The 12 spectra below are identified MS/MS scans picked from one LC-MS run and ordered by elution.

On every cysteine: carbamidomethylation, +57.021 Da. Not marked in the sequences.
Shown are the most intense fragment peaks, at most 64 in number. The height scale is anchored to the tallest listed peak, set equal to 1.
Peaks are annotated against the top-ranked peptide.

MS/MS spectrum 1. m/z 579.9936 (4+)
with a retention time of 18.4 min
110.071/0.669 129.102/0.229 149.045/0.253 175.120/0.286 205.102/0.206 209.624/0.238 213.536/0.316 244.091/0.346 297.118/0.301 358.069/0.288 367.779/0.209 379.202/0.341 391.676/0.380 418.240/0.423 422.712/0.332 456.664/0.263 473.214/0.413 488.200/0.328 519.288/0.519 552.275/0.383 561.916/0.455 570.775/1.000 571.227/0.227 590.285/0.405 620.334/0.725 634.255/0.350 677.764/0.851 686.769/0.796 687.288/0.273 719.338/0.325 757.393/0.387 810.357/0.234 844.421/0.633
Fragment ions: 418.240 y3 | 209.624 y3²⁺ | 590.285 y5 | 719.338 y6 | 473.214 y8²⁺ | 810.357 b7 | 571.227 b10²⁺ | 686.769 b13²⁺ | 129.102 y1-H2O | 634.255 b12-H2O²⁺ | 677.764 b13-H2O²⁺ | 110.071 Imm-H
Top candidate: SREDQGHSEDSGSPEEGDDRK
Confidence: 90%
Could also be: none close
PTMs: none | Calculated mass: 2315.9487 Da

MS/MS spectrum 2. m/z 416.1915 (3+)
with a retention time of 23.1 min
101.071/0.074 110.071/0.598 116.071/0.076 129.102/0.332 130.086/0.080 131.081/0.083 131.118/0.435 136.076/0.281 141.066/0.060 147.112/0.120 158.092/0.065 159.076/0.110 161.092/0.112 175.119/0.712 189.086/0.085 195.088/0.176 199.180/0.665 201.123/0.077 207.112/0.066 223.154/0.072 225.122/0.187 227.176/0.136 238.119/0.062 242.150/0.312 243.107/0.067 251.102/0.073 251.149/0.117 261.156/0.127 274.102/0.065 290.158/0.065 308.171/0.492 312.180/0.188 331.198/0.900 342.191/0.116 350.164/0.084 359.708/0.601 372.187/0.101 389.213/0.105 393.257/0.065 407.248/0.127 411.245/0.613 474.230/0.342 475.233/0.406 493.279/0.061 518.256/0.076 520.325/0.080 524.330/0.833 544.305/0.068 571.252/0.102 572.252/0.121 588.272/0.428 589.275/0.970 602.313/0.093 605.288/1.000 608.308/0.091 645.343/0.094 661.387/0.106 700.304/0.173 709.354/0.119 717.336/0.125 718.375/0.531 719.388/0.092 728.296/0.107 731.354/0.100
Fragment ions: 147.112 y1 | 493.279 y4 | 608.308 y5 | 709.354 y6 | 189.086 b2 | 129.102 y1-H2O | 130.086 y1-NH3 | 544.305 y5-CH4SO | 161.092 a2 | 136.076 Imm-Y
Top candidate: TSADYTDAM(+15.99)KK
Confidence: 90%
Could also be: none close
PTMs: oxidation on M9 | Calculated mass: 1245.5547 Da
Likely co-fragmented peptide: LGHLVHR [z=2] - 175.119 y1 | 308.171 b3 | 312.180 y2 | 411.245 y3 | 520.325 b5 | 524.330 y4 | 661.387 y5

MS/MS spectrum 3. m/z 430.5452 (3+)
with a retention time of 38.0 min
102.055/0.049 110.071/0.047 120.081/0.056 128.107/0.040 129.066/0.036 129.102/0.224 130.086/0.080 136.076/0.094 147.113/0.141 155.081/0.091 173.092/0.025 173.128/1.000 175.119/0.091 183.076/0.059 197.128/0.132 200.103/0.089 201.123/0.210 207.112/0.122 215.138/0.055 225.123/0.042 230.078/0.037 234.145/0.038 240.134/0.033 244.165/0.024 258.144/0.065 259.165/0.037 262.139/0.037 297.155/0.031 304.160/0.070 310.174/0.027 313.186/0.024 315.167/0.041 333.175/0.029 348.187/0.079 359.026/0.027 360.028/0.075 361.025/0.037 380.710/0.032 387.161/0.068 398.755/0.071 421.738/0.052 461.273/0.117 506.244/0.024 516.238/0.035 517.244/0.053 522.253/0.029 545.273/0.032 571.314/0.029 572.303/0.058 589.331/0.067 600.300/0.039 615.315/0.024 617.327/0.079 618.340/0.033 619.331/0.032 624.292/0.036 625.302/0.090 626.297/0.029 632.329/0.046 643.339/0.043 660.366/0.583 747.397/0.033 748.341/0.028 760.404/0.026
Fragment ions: 147.113 y1 | 262.139 y2 | 632.329 y5 | 380.710 y6²⁺ | 545.273 y9²⁺ | 129.102 y1-H2O | 130.086 y1-NH3 | 183.076 b2-H2O | 102.055 a1 | 173.092 a2
Top candidate: EADDVKEQIDK
Confidence: 90%
Could also be: none close
PTMs: none | Calculated mass: 1288.6147 Da

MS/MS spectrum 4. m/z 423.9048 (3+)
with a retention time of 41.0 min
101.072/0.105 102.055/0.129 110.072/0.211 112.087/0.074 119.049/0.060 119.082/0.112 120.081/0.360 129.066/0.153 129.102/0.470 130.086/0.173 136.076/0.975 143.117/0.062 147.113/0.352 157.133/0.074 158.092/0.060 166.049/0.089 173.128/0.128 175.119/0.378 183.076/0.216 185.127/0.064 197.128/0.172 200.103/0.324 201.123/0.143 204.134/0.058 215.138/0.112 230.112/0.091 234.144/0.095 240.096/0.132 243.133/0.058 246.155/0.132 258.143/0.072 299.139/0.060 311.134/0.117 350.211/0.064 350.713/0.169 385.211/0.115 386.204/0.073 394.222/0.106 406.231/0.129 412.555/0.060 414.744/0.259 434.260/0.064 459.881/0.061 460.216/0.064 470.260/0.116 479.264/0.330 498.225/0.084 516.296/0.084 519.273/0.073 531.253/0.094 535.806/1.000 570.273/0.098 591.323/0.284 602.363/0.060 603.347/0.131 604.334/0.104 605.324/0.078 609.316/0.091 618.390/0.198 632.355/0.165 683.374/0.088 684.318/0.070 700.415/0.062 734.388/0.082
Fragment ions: 175.119 y1 | 700.415 y7 | 350.713 y7²⁺ | 414.744 y8²⁺ | 479.264 y9²⁺ | 535.806 y10²⁺ | 200.103 b2 | 158.092 y1-NH3 | 406.231 y8-NH3²⁺ | 470.260 y9-H2O²⁺ | 591.323 y11-NH3²⁺ | 183.076 b2-NH3 | 101.072 Imm-Q | 102.055 Imm-E | 112.087 Imm-R-NH3
Top candidate: AQLEQGGAALRR
Confidence: 99%
Could also be: none close
PTMs: none | Calculated mass: 1268.6949 Da

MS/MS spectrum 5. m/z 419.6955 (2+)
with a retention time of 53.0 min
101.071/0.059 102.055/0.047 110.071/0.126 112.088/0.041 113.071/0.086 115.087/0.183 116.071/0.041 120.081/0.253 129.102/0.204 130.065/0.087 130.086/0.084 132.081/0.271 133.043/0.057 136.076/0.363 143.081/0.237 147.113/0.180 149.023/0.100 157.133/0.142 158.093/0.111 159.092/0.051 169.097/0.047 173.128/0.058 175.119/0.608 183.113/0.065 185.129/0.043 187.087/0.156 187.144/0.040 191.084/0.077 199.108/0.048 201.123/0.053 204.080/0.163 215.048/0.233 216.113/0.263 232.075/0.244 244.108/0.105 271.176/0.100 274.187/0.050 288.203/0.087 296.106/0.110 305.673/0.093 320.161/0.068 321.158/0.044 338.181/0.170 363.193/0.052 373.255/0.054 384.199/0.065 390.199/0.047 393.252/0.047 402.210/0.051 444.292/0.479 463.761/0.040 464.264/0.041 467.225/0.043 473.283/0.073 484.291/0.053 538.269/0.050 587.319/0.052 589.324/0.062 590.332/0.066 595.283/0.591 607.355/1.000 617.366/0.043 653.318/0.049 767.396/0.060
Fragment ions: 175.119 y1 | 338.181 y2 | 467.225 y3 | 595.283 y5 | 244.108 b2 | 158.093 y1-NH3 | 321.158 y2-NH3 | 216.113 a2 | 102.055 Imm-E | 112.088 Imm-R-NH3 | 136.076 Imm-Y | 159.092 Imm-W
Top candidate: GWGAEYR
Confidence: 98%
Could also be: none close
PTMs: none | Calculated mass: 837.3770 Da

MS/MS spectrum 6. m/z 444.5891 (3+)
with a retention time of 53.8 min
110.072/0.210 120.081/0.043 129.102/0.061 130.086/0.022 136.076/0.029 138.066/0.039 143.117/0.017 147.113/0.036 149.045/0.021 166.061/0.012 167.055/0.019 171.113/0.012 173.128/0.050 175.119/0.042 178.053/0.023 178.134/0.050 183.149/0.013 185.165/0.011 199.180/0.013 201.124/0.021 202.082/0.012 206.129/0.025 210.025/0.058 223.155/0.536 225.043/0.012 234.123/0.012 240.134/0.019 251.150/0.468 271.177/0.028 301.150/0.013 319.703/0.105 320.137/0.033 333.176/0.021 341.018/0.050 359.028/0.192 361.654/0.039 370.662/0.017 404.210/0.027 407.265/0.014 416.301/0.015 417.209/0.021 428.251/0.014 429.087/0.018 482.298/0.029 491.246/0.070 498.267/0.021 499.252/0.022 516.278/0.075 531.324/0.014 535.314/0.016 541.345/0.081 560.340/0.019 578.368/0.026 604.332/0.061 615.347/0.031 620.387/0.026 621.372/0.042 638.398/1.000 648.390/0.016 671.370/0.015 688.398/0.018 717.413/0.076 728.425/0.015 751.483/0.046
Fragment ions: 147.113 y1 | 333.176 y3 | 404.210 y4 | 491.246 y5 | 604.332 y6 | 717.413 y7 | 417.209 b4 | 516.278 b5 | 615.347 b6 | 728.425 b7 | 129.102 y1-H2O | 130.086 y1-NH3 | 498.267 b5-H2O | 499.252 b5-NH3
Top candidate: SKSNVVLLSAGEK
Confidence: 90%
Could also be: none close
PTMs: none | Calculated mass: 1330.7456 Da

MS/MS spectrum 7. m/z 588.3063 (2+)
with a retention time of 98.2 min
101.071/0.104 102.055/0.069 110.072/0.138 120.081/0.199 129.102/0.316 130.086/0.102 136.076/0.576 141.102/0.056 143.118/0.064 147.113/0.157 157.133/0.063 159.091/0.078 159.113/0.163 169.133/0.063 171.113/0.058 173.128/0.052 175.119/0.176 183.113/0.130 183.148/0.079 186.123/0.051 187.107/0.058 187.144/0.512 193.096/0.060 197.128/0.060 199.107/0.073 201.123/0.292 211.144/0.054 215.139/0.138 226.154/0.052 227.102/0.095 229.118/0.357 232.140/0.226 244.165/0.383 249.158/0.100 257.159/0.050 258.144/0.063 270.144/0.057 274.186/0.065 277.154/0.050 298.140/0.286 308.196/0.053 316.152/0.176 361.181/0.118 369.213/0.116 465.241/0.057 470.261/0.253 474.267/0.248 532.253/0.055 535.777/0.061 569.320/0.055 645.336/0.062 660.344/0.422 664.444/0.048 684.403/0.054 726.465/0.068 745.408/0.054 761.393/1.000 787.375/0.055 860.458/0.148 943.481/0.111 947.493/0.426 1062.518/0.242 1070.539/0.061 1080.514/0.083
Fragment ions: 175.119 y1 | 232.140 y2 | 361.181 y3 | 474.267 y4 | 660.344 y5 | 761.393 y6 | 860.458 y7 | 947.493 y8 | 1062.518 y9 | 229.118 b2 | 316.152 b3 | 465.241 y8-H2O²⁺ | 298.140 b3-H2O | 201.123 a2 | 159.113 internal SV-CO | 187.107 internal SV | 102.055 Imm-E | 159.091 Imm-W
Top candidate: LDSVTWLEGR
Confidence: 99%
Could also be: none close
PTMs: none | Calculated mass: 1174.5982 Da

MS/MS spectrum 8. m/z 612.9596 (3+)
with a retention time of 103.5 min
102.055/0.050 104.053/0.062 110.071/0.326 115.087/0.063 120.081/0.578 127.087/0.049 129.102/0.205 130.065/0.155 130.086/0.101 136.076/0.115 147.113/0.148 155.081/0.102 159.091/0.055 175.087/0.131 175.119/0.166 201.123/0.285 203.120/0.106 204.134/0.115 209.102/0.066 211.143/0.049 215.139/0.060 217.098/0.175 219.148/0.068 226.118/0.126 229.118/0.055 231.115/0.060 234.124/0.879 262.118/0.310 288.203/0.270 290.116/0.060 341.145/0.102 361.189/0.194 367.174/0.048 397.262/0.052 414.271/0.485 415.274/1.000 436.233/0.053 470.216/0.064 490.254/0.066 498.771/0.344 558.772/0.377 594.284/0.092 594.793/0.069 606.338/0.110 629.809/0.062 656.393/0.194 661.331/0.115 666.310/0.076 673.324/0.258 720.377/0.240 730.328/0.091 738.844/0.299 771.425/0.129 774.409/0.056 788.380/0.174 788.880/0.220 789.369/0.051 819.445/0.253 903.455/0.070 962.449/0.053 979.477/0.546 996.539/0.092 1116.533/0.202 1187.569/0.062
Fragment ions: 175.119 y1 | 436.233 y3 | 606.338 y5 | 720.377 y6 | 819.445 y7 | 979.477 y8 | 1116.533 y9 | 558.772 y9²⁺ | 1187.569 y10 | 594.284 y10²⁺ | 629.809 y11²⁺ | 673.324 y12²⁺ | 738.844 y13²⁺ | 788.380 y14²⁺ | 262.118 b2 | 361.189 b3 | 962.449 y8-NH3 | 730.328 y13-NH3²⁺ | 234.124 a2 | 203.120 internal VM-CO | 209.102 internal AH | 231.115 internal VM | 290.116 internal MSA | 367.174 internal SAAH | 104.053 Imm-M | 110.071 Imm-H | 120.081 Imm-F | 788.880 y14²⁺ 13C
Top candidate: NFVMSAAHCVNGLNFR
Confidence: 99%
Could also be: none close
PTMs: only the fixed ones | Calculated mass: 1835.8559 Da
Likely co-fragmented peptide: DLPQDPLDLAK [z=2] - 147.113 y1 | 229.118 b2 | 656.393 y6 | 666.310 b6 | 771.425 y7 | 996.539 y9

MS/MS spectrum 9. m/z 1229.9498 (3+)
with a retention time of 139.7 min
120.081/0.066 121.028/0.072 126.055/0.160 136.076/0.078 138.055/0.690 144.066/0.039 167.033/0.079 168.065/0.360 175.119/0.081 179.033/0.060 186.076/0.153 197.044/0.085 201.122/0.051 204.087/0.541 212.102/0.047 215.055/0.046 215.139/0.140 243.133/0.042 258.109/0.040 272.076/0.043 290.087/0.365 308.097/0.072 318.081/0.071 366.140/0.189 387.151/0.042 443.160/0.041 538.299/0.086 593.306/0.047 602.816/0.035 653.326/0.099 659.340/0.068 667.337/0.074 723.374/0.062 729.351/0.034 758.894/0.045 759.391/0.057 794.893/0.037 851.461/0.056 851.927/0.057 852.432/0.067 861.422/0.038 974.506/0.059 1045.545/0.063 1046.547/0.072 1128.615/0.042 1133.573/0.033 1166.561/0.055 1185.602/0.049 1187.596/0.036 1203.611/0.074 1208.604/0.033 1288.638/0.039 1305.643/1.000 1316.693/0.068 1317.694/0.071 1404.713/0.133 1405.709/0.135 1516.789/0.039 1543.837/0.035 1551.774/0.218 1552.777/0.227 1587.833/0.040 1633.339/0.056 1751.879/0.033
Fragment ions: 175.119 y1 | 538.299 y4 | 667.337 y5 | 851.461 y7 | 1208.604 y10 | 1305.643 y11 | 653.326 y11²⁺ | 1404.713 y12 | 1551.774 y13 | 1751.879 y15 | 1552.777 y28²⁺ | 861.422 b7 | 974.506 b8 | 1045.545 b9 | 1203.611 b11 | 1316.693 b12 | 723.374 b13²⁺ | 1516.789 b14 | 758.894 b14²⁺ | 1587.833 b15 | 851.927 b16²⁺ | 1288.638 y11-NH3 | 1405.709 y26-NH3²⁺ | 1185.602 b11-H2O | 593.306 b11-H2O²⁺ | 1133.573 b21-H2O²⁺ | 201.122 internal TV | 212.102 internal PN | 215.139 internal IE-CO | 243.133 internal IE | 258.109 internal AAD | 387.151 internal EAAD | 120.081 Imm-F | 136.076 Imm-Y | 759.391 b14²⁺ 13C | 852.432 b16²⁺ 13C | 1046.547 b9 13C | 1317.694 b12 13C
Top candidate: GYIIHYNLASAIEAADAYTVFVPNNEAIESYIR
Confidence: 99%
Could also be: none close
PTMs: none | Calculated mass: 3686.8257 Da

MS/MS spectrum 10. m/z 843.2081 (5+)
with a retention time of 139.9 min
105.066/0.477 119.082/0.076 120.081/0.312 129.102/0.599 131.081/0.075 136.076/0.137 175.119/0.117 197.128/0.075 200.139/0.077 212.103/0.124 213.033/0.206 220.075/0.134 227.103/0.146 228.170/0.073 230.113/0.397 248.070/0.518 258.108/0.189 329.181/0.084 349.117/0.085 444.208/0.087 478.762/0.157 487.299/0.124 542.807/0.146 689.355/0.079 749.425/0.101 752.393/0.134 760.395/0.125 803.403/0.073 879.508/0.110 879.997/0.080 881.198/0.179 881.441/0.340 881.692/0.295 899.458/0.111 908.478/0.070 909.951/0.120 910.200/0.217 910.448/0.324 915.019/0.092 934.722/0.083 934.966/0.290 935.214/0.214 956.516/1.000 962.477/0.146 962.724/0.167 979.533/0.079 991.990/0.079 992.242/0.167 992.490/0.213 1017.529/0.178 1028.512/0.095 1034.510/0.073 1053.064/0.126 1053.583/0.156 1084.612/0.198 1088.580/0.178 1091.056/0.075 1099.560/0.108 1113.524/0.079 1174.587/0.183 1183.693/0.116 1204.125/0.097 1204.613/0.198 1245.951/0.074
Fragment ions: 175.119 y1 | 487.299 y4 | 689.355 y6 | 760.395 y7 | 956.516 y9 | 478.762 y9²⁺ | 1084.612 y10 | 542.807 y10²⁺ | 1183.693 y11 | 749.425 y14²⁺ | 879.508 y16²⁺ | 915.019 y17²⁺ | 979.533 y18²⁺ | 1053.064 y19²⁺ | 1088.580 y20²⁺ | 1174.587 y31³⁺ | 1245.951 y33³⁺ | 248.070 b2 | 349.117 b3 | 220.075 a2 | 329.181 internal TQV | 444.208 internal TQVD | 120.081 Imm-F
Top candidate: SCTQVDPEMEEKDEETKAFEAFLSNIVKPVASDIQAR
Confidence: 90%
Could also be: none close
PTMs: only the fixed ones | Calculated mass: 4211.0039 Da

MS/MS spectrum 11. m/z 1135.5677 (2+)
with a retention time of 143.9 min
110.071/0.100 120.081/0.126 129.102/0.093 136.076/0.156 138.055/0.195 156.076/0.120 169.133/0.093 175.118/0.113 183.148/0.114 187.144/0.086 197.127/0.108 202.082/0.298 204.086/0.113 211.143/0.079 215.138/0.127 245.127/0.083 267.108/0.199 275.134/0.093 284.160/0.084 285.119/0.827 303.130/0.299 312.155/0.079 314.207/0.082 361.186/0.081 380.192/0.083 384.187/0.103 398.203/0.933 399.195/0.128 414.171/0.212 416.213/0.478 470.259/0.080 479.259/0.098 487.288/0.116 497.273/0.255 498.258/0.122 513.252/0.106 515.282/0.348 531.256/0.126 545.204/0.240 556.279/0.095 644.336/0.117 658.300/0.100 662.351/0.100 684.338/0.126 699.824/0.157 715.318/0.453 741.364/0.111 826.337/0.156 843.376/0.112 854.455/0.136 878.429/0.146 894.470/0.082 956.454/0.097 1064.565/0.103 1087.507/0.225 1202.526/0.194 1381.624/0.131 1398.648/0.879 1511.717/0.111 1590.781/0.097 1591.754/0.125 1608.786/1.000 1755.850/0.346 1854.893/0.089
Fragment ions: 156.076 y1 | 414.171 y4 | 658.300 y6 | 715.318 y7 | 843.376 y8 | 956.454 y9 | 1087.507 y10 | 1202.526 y11 | 1398.648 y13 | 699.824 y13²⁺ | 1511.717 y14 | 1608.786 y15 | 1755.850 y16 | 878.429 y16²⁺ | 202.082 b2 | 303.130 b3 | 416.213 b4 | 515.282 b5 | 662.351 b6 | 1381.624 y13-NH3 | 1590.781 y15-H2O | 1591.754 y15-NH3 | 285.119 b3-H2O | 398.203 b4-H2O | 497.273 b5-H2O | 498.258 b5-NH3 | 644.336 b6-H2O | 275.134 a3 | 487.288 a5 | 169.133 internal PV-CO | 183.148 internal PL-CO | 187.144 internal TI-CO | 197.127 internal PV | 211.143 internal PL | 215.138 internal TI | 245.127 internal FP | 312.155 internal PVD | 314.207 internal TIV | 556.279 internal PVDML | 684.338 internal PVDMLQ | 110.071 Imm-H | 120.081 Imm-F
Top candidate: NSTIVFPLPVDMLQGIMGSNH
Confidence: 99%
Could also be: none close
PTMs: none | Calculated mass: 2269.1235 Da

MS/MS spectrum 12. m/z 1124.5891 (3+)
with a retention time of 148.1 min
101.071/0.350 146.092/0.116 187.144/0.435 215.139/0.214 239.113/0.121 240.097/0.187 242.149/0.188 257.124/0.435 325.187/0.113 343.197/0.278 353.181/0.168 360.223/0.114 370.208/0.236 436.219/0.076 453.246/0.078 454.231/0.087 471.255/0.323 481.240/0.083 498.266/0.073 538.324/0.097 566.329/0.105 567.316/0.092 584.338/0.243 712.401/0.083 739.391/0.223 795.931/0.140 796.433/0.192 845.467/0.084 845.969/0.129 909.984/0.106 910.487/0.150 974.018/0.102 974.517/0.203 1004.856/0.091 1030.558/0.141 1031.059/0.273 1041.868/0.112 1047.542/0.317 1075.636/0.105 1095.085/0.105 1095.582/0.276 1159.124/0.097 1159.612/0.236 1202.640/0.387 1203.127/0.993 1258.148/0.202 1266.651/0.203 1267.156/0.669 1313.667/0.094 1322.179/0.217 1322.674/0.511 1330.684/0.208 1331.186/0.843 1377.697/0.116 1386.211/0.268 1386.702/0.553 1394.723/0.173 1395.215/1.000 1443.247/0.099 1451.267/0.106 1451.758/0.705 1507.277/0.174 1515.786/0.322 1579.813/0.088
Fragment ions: 1075.636 y9 | 538.324 y9²⁺ | 739.391 y13²⁺ | 795.931 y14²⁺ | 845.467 y15²⁺ | 909.984 y16²⁺ | 974.018 y17²⁺ | 1030.558 y18²⁺ | 1095.085 y19²⁺ | 1159.124 y20²⁺ | 1202.640 y21²⁺ | 1266.651 y22²⁺ | 1330.684 y23²⁺ | 1394.723 y24²⁺ | 1451.267 y25²⁺ | 215.139 b2 | 343.197 b3 | 471.255 b4 | 584.338 b5 | 712.401 b6 | 1258.148 y22-NH3²⁺ | 1322.179 y23-NH3²⁺ | 1386.211 y24-NH3²⁺ | 325.187 b3-H2O | 453.246 b4-H2O | 454.231 b4-NH3 | 566.329 b5-H2O | 567.316 b5-NH3 | 187.144 a2 | 370.208 internal LQQ | 498.266 internal QQLQ | 101.071 Imm-Q | 796.433 y14²⁺ 13C | 845.969 y15²⁺ 13C | 910.487 y16²⁺ 13C | 974.517 y17²⁺ 13C | 1031.059 y18²⁺ 13C | 1322.674 y23-NH3²⁺ 13C | 1386.702 y24-NH3²⁺ 13C
Top candidate: TLQQLQQQSQELQEVLGETDRFLSQVLGR
Confidence: 99%
Could also be: none close
PTMs: none | Calculated mass: 3370.7481 Da

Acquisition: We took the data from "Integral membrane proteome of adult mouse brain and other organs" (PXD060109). The sample was prepared from Mus musculus. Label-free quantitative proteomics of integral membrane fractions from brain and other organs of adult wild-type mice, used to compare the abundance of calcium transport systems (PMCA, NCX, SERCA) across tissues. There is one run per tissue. Experimental condition: genotype: wild type; material: spleen; extract: integral membrane fraction (carbonate-extracted); time: adult. For digestion, trypsin was used.